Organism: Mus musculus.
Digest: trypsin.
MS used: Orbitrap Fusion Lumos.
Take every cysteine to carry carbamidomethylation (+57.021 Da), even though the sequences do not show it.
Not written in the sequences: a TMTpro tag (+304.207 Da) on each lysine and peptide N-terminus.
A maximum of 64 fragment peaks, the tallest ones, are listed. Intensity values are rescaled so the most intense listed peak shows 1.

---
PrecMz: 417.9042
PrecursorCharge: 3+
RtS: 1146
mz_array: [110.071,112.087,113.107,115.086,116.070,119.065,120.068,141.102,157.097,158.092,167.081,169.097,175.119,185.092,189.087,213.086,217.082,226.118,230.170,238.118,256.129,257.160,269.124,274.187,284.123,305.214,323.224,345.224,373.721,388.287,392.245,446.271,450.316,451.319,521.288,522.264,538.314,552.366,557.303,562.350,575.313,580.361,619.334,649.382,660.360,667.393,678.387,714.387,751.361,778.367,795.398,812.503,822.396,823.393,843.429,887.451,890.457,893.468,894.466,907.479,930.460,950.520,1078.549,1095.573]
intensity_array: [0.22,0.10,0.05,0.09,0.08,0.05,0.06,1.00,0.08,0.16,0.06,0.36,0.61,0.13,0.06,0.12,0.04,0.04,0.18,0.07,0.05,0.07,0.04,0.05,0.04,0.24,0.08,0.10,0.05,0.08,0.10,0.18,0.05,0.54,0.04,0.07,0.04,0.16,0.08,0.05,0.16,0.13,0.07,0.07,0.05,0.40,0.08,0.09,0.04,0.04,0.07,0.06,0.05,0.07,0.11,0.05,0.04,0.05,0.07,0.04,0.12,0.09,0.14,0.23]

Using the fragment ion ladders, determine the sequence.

Converting the precursor at m/z 417.9042 (3+) to neutral mass gives 1250.691 Da.

y ladder, read from the C-terminal end, beginning with water plus a proton (19.018):
y1 175.119: +156.101 = R
y2 274.187: +99.068 = V
y3 345.224: +71.037 = A
y4 446.271: +101.047 = T
y5 575.313: +129.042 = E
End of the y ladder to MH+: 676.39 = maybe W + W, after taking off the terminal +304.21

b series, N-terminal end first, starting from the mass of a proton (1.007):
b1 392.245: +391.238 = S with the terminal +304.21
b2 521.288: +129.043 = E
b? 907.479: +386.191 = a gap, left open
From the last b ion up to MH+ less water: 326.21 = a gap, left open

Across the two ladders, b 521.288 to the complement of y 575.313: 156.10 = R

The matched peptide reads SERETAVR and has a calculated mass of 1250.690 Da.

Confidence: 0.99
Peak identities: 112.087 is Imm-R-NH3, 158.092 is y1-NH3+, 175.119 is y1+, 257.160 is y2-NH3+, 274.187 is y2+, 305.214 is whole tag, 345.224 is y3+, 392.245 is b1+, 446.271 is y4+, 521.288 is b2+, 557.303 is y5-H2O+, 575.313 is y5+, 660.360 is b3-NH3+, 714.387 is y6-NH3+, 843.429 is y7-NH3+, 890.457 is b5-NH3+, 907.479 is b5+